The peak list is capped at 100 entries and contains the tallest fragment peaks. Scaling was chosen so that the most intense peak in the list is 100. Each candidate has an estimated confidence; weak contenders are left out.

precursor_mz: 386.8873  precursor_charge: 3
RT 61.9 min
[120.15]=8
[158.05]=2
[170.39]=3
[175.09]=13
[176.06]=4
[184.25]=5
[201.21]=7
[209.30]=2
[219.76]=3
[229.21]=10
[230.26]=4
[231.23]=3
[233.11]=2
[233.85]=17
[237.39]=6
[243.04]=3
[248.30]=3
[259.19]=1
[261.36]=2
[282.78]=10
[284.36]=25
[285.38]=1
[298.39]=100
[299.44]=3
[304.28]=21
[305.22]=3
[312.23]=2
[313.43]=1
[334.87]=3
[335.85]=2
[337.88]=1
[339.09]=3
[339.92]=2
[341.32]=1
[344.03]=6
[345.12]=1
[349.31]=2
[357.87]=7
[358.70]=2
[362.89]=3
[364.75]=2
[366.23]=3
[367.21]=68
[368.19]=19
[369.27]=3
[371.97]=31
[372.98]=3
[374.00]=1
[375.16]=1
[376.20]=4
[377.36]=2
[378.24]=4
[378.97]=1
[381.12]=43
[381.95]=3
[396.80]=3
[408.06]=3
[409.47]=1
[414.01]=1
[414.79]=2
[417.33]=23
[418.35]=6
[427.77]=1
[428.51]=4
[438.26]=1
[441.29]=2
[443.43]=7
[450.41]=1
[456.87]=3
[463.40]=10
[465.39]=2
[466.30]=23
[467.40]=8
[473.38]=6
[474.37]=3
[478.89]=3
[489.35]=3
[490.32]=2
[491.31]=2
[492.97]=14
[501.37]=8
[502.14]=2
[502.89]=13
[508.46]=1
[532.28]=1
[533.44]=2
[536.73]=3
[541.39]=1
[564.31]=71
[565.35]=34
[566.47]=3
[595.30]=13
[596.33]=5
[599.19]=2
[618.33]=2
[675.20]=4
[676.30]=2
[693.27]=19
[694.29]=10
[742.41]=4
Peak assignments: 175.09 -> y1, 304.28 -> y2, 417.33 -> y3, 564.31 -> y4, 282.78 -> y4 2+, 693.27 -> y5, 367.21 -> b1, 466.30 -> b2, 233.85 -> b2 2+, 595.30 -> b3, 298.39 -> b3 2+, 742.41 -> b4, 371.97 -> b4 2+, 492.97 -> b6 2+, 381.12 -> precursor-H2O 3+, 120.15 -> imm(F), 368.19 -> b1 isotope, 418.35 -> y3 isotope, 467.40 -> b2 isotope, 565.35 -> y4 isotope, 596.33 -> b3 isotope, 694.29 -> y5 isotope
First choice: (+229.16)-HVEFLER (99%)
PTMs: a TMT 6/10/11-plex tag on the N-terminus; Matched intensity: 68%; Bond coverage: 6 of 6; Protein match: Inositol 1 (PAPYR_211, A0ABQ8UZI5); Taxon: Paratrimastix pyriformis

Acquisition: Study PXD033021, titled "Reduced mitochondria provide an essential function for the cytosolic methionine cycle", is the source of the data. Source species: Paratrimastix pyriformis. Conditions of this sample: material: cells; tmt channels: differential centrifugation subcellular fractions (LOPIT). The peptides come from proteins digested with trypsin. The fragmentation method was CID, and the measurements were made on Orbitrap Fusion. Fragment tolerance: 0.5 m/z.